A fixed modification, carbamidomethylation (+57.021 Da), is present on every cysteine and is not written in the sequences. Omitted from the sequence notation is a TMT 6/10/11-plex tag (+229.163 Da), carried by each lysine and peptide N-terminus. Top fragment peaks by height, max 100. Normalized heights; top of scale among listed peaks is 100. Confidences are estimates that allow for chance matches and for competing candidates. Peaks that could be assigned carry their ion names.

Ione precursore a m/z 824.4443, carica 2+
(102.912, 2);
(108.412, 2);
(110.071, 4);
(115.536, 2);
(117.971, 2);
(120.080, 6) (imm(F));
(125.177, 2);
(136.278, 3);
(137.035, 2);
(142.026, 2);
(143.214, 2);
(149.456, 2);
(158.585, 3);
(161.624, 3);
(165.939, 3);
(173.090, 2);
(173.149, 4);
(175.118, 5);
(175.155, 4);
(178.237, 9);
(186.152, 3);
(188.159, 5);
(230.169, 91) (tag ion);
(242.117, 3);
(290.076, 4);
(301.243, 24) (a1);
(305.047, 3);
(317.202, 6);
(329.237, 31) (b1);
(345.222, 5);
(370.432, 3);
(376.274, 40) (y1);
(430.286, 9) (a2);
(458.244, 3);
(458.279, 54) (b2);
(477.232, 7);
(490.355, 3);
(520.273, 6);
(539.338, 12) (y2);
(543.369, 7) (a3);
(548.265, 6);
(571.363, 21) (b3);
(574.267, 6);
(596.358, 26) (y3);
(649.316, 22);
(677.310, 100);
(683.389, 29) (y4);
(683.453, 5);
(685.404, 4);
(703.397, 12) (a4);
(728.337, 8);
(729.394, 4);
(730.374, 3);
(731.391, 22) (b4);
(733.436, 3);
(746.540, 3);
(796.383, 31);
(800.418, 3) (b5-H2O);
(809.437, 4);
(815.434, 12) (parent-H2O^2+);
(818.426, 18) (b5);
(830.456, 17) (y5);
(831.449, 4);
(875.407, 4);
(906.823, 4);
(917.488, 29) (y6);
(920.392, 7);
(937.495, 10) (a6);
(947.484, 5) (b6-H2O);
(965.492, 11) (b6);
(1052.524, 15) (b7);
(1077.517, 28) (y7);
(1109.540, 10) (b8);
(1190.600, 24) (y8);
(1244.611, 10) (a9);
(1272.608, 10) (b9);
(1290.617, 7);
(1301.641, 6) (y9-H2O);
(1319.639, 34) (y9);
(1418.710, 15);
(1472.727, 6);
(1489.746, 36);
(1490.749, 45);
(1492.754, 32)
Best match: VELCSFSGYK
Match confidence: 99%
Not ruled out: none found
Modifications: only the fixed ones
Elemental formula: C69[13C]8H120N14[15N]2O21S
Calculated mass: 1646.8744 Da
Mass error: -0.2 ppm
Cleavages seen: 9 of 9
Order taken from the database: none

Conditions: Organism: Felis catus. The sample: material: kidney cortex. The sample was digested using trypsin. Instrument: Orbitrap Fusion Lumos.